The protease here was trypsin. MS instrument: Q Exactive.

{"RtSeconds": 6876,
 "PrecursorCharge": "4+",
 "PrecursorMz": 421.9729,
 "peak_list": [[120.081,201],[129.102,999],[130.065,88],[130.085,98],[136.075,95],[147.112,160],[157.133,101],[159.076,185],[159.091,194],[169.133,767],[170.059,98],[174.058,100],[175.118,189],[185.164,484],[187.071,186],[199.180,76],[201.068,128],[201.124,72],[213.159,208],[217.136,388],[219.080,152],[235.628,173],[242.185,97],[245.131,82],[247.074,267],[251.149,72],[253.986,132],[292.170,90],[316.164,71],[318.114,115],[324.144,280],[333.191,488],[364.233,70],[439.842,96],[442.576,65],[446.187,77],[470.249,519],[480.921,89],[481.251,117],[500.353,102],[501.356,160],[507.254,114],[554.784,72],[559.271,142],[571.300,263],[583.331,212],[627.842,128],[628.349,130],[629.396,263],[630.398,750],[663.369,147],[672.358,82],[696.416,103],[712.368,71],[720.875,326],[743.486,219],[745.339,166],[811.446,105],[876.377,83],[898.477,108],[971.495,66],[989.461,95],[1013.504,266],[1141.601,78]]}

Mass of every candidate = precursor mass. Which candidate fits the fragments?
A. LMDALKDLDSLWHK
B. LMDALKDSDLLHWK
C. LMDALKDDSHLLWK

Answer: B
Ion types: b and y; matched: 16 for A, 20 for B and 15 for C.

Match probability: 99%
Assigned peaks:
  129.102 y1-H2O
  130.085 y1-NH3
  147.112 y1
  159.091 imm(W)
  217.136 a2
  235.628 y3^2
  245.131 b2
  292.170 y4^2
  316.164 y2-NH3
  333.191 y2
  364.233 LLH internal
  442.576 y11^3
  446.187 KDSD internal
  470.249 y3
  480.921 y12^3
  481.251 y12^3 iso1
  507.254 y8^2
  571.300 y9^2
  583.331 y4
  627.842 y10^2
  628.349 y10^2 iso1
  663.369 y11^2
  696.416 y5
  712.368 y12-NH3^2
  720.875 y12^2
  811.446 y6
  898.477 y7
  989.461 b9
  1013.504 y8
  1141.601 y9